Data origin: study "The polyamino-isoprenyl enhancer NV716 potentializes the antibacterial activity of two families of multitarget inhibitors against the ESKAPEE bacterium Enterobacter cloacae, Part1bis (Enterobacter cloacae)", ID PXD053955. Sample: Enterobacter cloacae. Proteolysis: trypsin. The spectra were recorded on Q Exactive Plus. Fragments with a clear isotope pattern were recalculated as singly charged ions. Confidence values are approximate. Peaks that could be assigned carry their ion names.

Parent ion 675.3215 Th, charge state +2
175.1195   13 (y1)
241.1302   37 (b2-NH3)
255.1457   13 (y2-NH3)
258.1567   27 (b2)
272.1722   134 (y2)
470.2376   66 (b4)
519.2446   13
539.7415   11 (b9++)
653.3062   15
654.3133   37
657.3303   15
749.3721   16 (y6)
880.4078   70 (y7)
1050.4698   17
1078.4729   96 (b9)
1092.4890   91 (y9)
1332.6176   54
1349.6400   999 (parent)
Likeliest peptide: TRPDMPNHEPR (prob. 99%)
Error: -1.6 ppm
Explained intensity: 91%
Bonds covered: 5 of 10